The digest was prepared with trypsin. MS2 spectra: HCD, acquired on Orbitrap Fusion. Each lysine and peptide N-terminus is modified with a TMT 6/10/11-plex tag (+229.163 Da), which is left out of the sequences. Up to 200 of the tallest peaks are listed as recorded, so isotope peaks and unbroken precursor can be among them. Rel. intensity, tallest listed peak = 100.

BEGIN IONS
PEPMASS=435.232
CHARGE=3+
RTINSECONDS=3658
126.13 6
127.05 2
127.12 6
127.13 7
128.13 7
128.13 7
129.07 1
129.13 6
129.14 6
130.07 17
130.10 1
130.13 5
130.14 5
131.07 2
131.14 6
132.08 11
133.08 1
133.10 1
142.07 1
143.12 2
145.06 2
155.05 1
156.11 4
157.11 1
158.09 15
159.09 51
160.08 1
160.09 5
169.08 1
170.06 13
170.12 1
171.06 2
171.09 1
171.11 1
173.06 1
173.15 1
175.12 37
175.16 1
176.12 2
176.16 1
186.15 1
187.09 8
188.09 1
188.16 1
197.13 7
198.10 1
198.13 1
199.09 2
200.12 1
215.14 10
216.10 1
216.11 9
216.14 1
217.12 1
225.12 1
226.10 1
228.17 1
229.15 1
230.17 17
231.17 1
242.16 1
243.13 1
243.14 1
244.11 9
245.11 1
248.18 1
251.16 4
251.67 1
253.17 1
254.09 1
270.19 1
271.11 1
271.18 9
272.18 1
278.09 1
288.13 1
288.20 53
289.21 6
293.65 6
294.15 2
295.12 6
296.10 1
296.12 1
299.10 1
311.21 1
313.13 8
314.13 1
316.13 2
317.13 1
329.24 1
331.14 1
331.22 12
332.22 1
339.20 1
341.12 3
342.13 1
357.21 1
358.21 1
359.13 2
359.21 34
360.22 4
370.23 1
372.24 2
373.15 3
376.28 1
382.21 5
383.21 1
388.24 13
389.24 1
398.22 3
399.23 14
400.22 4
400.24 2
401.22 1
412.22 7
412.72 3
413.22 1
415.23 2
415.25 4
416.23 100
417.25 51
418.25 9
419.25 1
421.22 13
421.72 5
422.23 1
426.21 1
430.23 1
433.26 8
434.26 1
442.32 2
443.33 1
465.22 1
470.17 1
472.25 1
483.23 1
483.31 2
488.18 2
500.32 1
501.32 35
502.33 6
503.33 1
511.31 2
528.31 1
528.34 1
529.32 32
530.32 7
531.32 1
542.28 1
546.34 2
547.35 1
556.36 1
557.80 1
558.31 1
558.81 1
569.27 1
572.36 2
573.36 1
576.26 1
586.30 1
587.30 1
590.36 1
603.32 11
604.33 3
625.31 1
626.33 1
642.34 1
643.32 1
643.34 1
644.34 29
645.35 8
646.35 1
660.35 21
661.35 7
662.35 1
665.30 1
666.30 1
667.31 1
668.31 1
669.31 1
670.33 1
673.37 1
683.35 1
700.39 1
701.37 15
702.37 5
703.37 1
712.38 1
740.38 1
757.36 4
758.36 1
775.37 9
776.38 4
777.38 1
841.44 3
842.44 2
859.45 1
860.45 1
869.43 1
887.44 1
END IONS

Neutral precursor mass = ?
Using (m/z − 1.00728) × 3, the mass is 1302.674 Da.

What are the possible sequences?
EGIDGWEIR
Estimated confidence: 99%
Close rivals: none found

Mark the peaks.
y1 +R 175.12
y2 +I 288.20
y3 +E 417.25
y4 +W 603.32
y5 +G 660.35
y6 +D 775.37
b1 +E 359.21
b2 +G 416.23
b3 +I 529.32
b4 +D 644.34
b5 +G 701.37
y1-18 157.11
y1-17 158.09
y2-18 270.19
y2-17 271.18
y3-18 399.23
y3-17 400.22
y3-18^2 200.12
y4-17 586.30
y4-17^2 293.65
y5-18 642.34
y5-17 643.32
y6-18 757.36
b2-18 398.22
b3-18 511.31
b4-18 626.33
b5-18 683.35
a1 331.22
a2 388.24
a3 501.32
a5 673.37
int. GI-28 143.12
int. DG-28 145.06
int. GI 171.11
int. DG 173.06
int. EI-28 215.14
int. GW-28 216.11
int. EI-18 225.12
int. EI 243.13
int. GW 244.11
int. WE-28 288.13
int. WE 316.13
int. DGW 359.13
int. GWE 373.15
int. DGWE 488.18
Imm-W 159.09
intact tag 230.17
reporter ion 126.13
reporter ion 127.12
reporter ion 127.13
reporter ion 128.13
reporter ion 128.13
reporter ion 129.13
reporter ion 129.14
reporter ion 130.13
reporter ion 130.14
reporter ion 131.14
Imm-W isotope 160.09
y1 isotope 176.12
int. EI-28 isotope 216.14
int. GW-28 isotope 217.12
intact tag isotope 231.17
int. GW isotope 245.11
y2-17 isotope 272.18
y2 isotope 289.21
y4-17^2 isotope 294.15
int. WE isotope 317.13
a1 isotope 332.22
b1 isotope 360.22
a2 isotope 389.24
y3-18 isotope 400.24
y3-17 isotope 401.22
y3 isotope 418.25
y3 2nd isotope 419.25
a3 isotope 502.33
a3 2nd isotope 503.33
b3 isotope 530.32
b3 2nd isotope 531.32
y4-17 isotope 587.30
y4 isotope 604.33
y5-18 isotope 643.34
b4 isotope 645.35
b4 2nd isotope 646.35
y5 isotope 661.35
y5 2nd isotope 662.35
b5 isotope 702.37
b5 2nd isotope 703.37
y6-18 isotope 758.36
y6 isotope 776.38
y6 2nd isotope 777.38

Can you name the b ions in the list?
b1, b2, b3, b4 and b5.

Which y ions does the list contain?
y1, y2, y3, y4, y5 and y6.